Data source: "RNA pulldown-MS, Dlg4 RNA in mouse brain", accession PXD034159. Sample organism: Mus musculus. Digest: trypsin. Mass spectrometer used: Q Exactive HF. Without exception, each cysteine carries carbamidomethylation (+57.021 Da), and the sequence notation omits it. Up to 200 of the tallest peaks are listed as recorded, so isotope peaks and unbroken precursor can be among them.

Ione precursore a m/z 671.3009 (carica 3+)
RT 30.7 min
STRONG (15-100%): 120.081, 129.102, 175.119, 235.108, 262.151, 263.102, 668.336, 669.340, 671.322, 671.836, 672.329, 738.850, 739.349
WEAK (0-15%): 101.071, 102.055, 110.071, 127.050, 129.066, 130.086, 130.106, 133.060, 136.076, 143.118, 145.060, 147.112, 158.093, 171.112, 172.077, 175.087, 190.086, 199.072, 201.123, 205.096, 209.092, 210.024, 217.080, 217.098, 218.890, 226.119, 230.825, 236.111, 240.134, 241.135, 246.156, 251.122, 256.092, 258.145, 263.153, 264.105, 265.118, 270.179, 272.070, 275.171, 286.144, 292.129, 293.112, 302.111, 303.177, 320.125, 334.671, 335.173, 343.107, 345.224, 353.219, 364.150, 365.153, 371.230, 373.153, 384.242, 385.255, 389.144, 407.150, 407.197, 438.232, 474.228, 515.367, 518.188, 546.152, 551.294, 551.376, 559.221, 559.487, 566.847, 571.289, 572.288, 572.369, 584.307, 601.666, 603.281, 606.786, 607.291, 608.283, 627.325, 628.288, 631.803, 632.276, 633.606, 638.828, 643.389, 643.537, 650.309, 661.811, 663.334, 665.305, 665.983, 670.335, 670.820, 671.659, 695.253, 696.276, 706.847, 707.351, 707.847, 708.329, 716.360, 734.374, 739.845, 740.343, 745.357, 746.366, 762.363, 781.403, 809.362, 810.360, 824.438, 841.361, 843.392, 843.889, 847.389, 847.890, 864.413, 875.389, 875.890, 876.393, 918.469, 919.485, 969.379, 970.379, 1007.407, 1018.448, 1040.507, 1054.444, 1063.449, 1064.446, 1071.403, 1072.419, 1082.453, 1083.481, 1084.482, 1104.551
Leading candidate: DFGSEPQM(+15.99)ADHLPPPDSR (prob. 99%)
Modifications: oxidation on M8; Precursor mass error: +3.3 ppm; Matched intensity: 52%; Bonds covered: 11 of 17; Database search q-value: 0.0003; Source protein: YLP motif-containing protein 1 (Ylpm1, Q9R0I7); Taxon: Mus musculus; Precursor neutral mass: 2010.881 Da; Residues the ladder does not order: D1-F2, P6-M8, A9-D10, H11-L12, P15-D16
What each peak is: 175.12 y1, 262.15 y2, 474.23 y4, 571.29 y5, 286.14 y5++, 668.34 y6, 334.67 y6++, 918.47 y8, 1104.55 y10, 738.85 y13++, 875.39 y16++, 263.10 b2, 320.13 b3, 407.15 b4, 158.09 y1-NH3, 706.85 y13-CH4SO++, 843.39 y16-CH4SO++, 302.11 b3-H2O, 389.14 b4-H2O, 518.19 b5-H2O, 809.36 b15-H2O++, 235.11 a2, 292.13 a3, 665.31 precursor-H2O+++, 127.05 int. GS-H2O, 145.06 int. GS, 199.07 int. SE-H2O, 205.10 int. FG, 217.08 int. SE, 226.12 int. PQ, 373.15 int. PQM(+15.99), 559.22 int. PQM(+15.99)AD, 696.28 int. PQM(+15.99)ADH, 101.07 imm. Q, 102.06 imm. E, 110.07 imm. H, 120.08 imm. F, 236.11 a2 isotope, 263.15 y2 isotope, 264.11 b2 isotope, 335.17 y6++ isotope, 572.29 y5 isotope, 669.34 y6 isotope, 707.35 y13-CH4SO++ isotope, 707.85 y13-CH4SO++ 2nd isotope, 739.35 y13++ isotope, 739.85 y13++ 2nd isotope, 740.34 y13++ 3rd isotope, 843.89 y16-CH4SO++ isotope, 875.89 y16++ isotope, 876.39 y16++ 2nd isotope